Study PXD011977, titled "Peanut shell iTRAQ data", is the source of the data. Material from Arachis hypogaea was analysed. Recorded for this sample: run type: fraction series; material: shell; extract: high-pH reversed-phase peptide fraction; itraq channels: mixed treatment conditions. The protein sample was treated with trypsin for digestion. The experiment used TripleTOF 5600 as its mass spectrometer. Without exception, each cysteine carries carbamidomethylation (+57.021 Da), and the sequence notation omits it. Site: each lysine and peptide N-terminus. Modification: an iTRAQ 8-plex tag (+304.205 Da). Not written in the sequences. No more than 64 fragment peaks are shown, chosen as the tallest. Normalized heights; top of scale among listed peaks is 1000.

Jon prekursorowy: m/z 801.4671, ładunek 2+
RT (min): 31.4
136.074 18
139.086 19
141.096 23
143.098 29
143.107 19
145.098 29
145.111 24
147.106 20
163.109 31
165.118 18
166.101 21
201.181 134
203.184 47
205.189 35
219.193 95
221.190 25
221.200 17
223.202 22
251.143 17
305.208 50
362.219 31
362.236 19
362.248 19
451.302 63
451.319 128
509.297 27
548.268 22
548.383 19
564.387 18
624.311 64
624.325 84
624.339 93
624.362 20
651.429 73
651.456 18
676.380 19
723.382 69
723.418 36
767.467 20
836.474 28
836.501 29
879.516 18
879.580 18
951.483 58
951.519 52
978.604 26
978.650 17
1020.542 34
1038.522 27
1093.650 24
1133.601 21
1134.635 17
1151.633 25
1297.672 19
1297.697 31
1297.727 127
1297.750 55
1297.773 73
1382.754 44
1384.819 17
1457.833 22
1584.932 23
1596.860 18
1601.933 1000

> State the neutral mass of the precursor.
1600.920 Da, found by subtracting 1.00728 from the m/z and multiplying the difference by 2.

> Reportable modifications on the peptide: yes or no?
No.

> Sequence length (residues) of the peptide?
Residue count: 9.

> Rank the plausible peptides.
  GFDVIDSIK: 99%

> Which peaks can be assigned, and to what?
intact tag 305.21, b1 362.24, y1 451.32, b2 509.30, y2 564.39, b3 624.33, y3 651.43, b4 723.38, b5 836.47, b6 951.52, y6 978.60, b7-H2O 1020.54, b7 1038.52, y7 1093.65, b8-H2O 1133.60, b8 1151.63, prec 1601.93